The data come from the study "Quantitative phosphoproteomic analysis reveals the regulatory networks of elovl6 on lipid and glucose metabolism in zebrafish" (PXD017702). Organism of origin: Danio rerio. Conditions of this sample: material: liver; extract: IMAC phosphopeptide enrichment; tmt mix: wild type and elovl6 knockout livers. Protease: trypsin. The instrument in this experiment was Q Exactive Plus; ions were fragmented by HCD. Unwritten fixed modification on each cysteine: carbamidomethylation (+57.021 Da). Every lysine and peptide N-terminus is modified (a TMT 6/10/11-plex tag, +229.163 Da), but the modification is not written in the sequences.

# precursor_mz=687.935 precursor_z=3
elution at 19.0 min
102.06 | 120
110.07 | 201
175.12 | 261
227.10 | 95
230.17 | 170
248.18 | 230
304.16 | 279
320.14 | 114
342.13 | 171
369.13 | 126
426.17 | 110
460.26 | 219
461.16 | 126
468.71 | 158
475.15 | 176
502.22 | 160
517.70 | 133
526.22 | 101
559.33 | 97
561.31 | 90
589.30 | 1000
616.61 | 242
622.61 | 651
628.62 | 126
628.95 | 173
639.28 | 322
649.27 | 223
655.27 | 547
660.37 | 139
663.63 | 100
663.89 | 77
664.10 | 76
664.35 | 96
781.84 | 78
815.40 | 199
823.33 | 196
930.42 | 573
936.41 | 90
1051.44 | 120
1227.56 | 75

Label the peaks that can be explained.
{"imm E": 102.06, "imm H": 110.07, "y1": 175.12, "int(EP)": 227.10, "cleaved tag": 230.17, "y2": 304.16, "y5-H3PO4^2": 320.14, "int(PED)": 342.13, "y5^2": 369.13, "b2": 460.26, "y7-H3PO4^2": 461.16, "y4-H3PO4": 502.22, "y8-H3PO4^2": 517.70, "a3": 561.31, "b3": 589.30, "y5-H3PO4": 639.28, "p-H3PO4^3": 655.27, "b5": 815.40, "b6": 930.42, "b9-H3PO4": 1227.56}

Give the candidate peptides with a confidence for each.
TEEPEDLS[Phospho]DHS[Phospho]EER
Posterior probability: 99%
Runners-up: nothing close

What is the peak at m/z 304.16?
At m/z 304.16 the ion is y2, which denotes the last 2 residues (ER), charge 1+.

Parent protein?
DNA repair protein complementing XP-C cells (xpc, Q1LVE4), residues 74 to 87.

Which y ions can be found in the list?
y1, y2 and y5.

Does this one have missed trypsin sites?
Missed sites: 0.